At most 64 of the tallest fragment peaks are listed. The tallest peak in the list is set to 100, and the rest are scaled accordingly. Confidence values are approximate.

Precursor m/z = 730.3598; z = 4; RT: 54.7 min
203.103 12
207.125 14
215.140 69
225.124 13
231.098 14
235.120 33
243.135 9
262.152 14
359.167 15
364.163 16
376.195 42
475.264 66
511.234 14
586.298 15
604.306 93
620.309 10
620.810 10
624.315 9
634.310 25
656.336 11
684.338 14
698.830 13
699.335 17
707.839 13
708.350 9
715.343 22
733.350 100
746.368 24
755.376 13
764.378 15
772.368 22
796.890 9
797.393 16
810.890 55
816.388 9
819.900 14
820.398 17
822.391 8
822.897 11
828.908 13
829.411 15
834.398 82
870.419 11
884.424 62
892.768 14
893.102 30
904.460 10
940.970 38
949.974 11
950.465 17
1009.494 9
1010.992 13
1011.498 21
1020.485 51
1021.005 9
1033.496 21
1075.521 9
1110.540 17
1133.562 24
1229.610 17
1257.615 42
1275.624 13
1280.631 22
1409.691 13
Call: ELESSRPVETFPHEFLWTEEVNSR
Confidence: almost certain, 99%
Mods: none
Molecular formula: C130H192N34O43
Calculated mass: 2917.3883 Da
Intensity explained: 80%
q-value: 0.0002
Protein match: PH domain-containing protein DDB_G0275795 (DDB_G0275795, Q1ZXL0)
Residues: 570-593
Peak labels: 733.350 [y6] | 604.306 [y5] | 834.398 [y7] | 215.140 [a2] | 475.264 [y4] | 884.424 [b15-H2O(2+)] | 810.890 [b14-H2O(2+)] | 1020.485 [y8] | 376.195 [y3] | 1257.615 [b11-H2O] | 940.970 [b16-H2O(2+)] | 235.120 [PH internal] | 893.102 [y22(3+) isotope] | 1133.562 [y9] | 746.368 [b13-H2O(2+)] | 772.368 [b19(3+)] | 715.343 [y6-H2O] | 1280.631 [y10] | 820.398 [b14(2+) isotope] | 1110.540 [b10-H2O] | 364.163 [PHE internal] | 586.298 [y5-H2O] | 359.167 [y3-NH3] | 892.768 [y22(3+)] | 684.338 [b6-H2O] | 231.098 [ET internal] | 207.125 [PH-CO internal] | 511.234 [FPHE internal] | 819.900 [b14(2+)] | 262.152 [y2] | 1409.691 [y11] | 755.376 [b13(2+)] | 225.124 [b2-H2O] | 1275.624 [b11] | 203.103 [ET-CO internal] | 822.897 [y13(2+) isotope] | 949.974 [b16(2+)] | 624.315 [PHEFL internal] | 816.388 [y7-H2O] | 243.135 [b2] | 1009.494 [b9-H2O] | 822.391 [y13(2+)]

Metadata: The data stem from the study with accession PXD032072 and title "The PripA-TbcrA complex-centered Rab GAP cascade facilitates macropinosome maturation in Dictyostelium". The material is from Dictyostelium discoideum. The peptides result from digestion with trypsin. Tandem mass spectra were obtained on Q Exactive by means of HCD fragmentation.